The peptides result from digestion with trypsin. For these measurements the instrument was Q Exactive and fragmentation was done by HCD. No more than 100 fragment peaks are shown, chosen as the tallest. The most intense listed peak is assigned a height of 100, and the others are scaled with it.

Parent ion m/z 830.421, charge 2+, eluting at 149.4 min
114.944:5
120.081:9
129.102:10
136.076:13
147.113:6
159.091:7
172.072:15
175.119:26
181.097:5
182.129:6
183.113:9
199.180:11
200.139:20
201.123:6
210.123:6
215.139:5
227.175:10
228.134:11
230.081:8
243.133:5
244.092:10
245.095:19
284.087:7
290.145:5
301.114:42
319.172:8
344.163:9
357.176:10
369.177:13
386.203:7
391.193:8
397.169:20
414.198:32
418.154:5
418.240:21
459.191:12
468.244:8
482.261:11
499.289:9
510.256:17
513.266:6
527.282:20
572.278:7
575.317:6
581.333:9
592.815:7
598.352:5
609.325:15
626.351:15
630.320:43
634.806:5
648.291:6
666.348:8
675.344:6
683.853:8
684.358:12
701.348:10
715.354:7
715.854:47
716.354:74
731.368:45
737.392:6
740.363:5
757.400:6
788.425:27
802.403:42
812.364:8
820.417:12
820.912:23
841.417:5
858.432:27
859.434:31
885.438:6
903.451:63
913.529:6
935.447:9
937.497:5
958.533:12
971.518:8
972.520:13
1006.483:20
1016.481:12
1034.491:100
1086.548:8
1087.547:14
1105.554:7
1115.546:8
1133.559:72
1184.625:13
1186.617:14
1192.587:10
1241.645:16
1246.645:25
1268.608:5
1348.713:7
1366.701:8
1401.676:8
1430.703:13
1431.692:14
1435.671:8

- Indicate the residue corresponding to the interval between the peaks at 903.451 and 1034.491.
  The peaks are 131.040 apart, matching methionine (M) with residue mass 131.040.

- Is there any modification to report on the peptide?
  No, none.

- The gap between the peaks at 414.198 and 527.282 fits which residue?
  A gap of 113.084 fits leucine or isoleucine (L/I), residue mass 113.084.

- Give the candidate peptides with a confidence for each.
  GNELLVMTATPDVGSR
Estimated probability: 0.99

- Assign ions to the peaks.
  b2: 172.072
y1: 175.119
LL-CO internal: 199.180
EL-CO internal: 215.139
LL internal: 227.175
EL internal: 243.133
NE internal: 244.092
b3-NH3: 284.087
b3: 301.114
y3: 319.172
NEL internal: 357.176
PDVG internal: 369.177
a4: 386.203
b4-NH3: 397.169
b4: 414.198
y4: 418.240
a5: 499.289
b5-NH3: 510.256
b5: 527.282
a6: 598.352
b6-NH3: 609.325
b6: 626.351
y6: 630.320
y7: 731.368
b7-NH3: 740.363
y8: 802.403
b8-NH3: 841.417
b8: 858.432
y9-H2O: 885.438
y9: 903.451
y10-H2O: 1016.481
y10: 1034.491
y11-H2O: 1115.546
y11: 1133.559
y12: 1246.645
Apparently also in the isolation window: WAC[+57.0215]GPEGLGGVALSER [z=2] - y3 391.193, b3 418.154, y5 575.317, y8 788.425, y10 958.533, y12 1184.625, y13 1241.645, b13 1268.608, y14 1401.676